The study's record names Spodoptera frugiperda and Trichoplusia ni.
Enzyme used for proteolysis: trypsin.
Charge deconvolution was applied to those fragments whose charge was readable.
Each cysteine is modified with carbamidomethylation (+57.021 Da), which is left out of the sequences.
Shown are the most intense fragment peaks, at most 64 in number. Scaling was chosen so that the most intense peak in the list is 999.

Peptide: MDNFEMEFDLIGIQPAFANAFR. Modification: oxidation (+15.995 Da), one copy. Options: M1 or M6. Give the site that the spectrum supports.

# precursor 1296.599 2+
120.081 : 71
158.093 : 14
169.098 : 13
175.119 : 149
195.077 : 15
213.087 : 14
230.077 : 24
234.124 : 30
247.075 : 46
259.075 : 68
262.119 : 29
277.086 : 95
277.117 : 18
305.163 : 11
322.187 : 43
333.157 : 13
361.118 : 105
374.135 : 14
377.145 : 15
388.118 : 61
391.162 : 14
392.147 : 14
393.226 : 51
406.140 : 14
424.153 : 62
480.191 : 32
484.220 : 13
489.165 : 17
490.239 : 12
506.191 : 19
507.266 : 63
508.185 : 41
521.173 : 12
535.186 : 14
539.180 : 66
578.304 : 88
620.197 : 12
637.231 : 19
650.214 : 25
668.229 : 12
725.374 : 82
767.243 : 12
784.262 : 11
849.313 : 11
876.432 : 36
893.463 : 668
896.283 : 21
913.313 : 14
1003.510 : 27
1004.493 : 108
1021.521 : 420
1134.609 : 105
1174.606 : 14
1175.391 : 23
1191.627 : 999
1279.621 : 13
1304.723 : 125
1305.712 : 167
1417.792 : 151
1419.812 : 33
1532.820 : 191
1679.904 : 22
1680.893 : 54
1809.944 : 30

The location is M6: MDNFEM(ox)EFDLIGIQPAFANAFR. b2 at 247.075, b3 at 361.118 and b4 at 508.185 can be matched with the modification on M6, but not with it on M1.

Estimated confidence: almost certain, 99%
Fragment ions:
y1 +R 175.119
y2 +F 322.187
y3 +A 393.226
y4 +N 507.266
y5 +A 578.304
y6 +F 725.374
y8 +PA 893.463
y9 +Q 1021.521
y10 +I 1134.609
y11 +G 1191.627
y12 +I 1304.723
y13 +L 1417.792
y14 +D 1532.820
y15 +F 1679.904
b2 +MD 247.075
b3 +N 361.118
b4 +F 508.185
b5 +E 637.231
b6 +M(ox) 784.262
b7 +E 913.313
b9 +FD 1175.391
y1-NH3 158.093
y2-NH3 305.163
y4-NH3 490.239
y8-NH3 876.432
y9-NH3 1004.493
y11-NH3 1174.606
b5-NH3 620.197
b6-NH3 767.243
b7-CH4SO 849.313
b7-NH3 896.283
a4 480.191
int. PA 169.098
int. DN 230.077
int. NF-CO 234.124
int. EM(ox)-H2O 259.075
int. NF 262.119
int. EM(ox) 277.086
int. FE 277.117
int. FAN 333.157
int. EFD-H2O 374.135
int. DNF 377.145
int. NFE 391.162
int. EFD 392.147
int. FEM(ox)-H2O 406.140
int. FEM(ox) 424.153
int. DNFE 506.191
int. M(ox)EFD 539.180
imm F 120.081